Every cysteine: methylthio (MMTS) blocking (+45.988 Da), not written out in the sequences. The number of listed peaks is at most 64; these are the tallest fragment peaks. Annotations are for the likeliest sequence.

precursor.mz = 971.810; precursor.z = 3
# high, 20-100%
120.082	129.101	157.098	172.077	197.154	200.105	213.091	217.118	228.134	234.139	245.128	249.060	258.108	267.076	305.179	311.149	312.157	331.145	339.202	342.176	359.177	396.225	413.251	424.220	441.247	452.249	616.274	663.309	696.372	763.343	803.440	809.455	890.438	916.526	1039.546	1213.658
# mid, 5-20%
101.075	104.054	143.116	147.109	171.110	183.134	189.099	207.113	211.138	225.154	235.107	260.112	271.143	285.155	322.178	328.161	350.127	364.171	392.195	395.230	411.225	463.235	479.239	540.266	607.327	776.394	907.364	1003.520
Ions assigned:
imm F 120.082
y6 696.372
y7-H2O++ 396.225
a5 413.251
int(VPD) 312.157
y1-H2O 129.101
b4 342.176
y9 1039.546
y2-NH3 217.118
b5-NH3 424.220
b5 441.247
y3 305.179
y4 452.249
y7 809.455
b2 171.110
int(PFF) 392.195
a2 143.116
int(VPDV) 411.225
int(PDVVE) 540.266
b3 285.155
int(PFFA) 463.235
Plausible peptides: {"GLNGVPDVVECAFVQSNVTELPFFASK": "highly likely, 90%"}
Modifications: only the fixed ones | Chemical formula: C131H201N31O40S2 | Intensity explained: 41% | Bond coverage: 9 of 26 | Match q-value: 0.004 | Neutral mass: 2912.408 Da | Order not shown by the fragments: G1-L2, P6-V18, T19-E20, P22-F23, A25-K27
Likely co-fragmented peptide: FSFSDFPLLNLPDEFR, charge 2, m/z 972.48; its peaks: b2 235.107, y5 663.309, y6 776.394, y7 890.438, y8 1003.520, y10 1213.658

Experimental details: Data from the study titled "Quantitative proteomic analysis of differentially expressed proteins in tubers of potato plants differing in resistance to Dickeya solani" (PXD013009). The sample material stems from Solanum tuberosum. For digestion, trypsin was used. Instrument used: Q Exactive.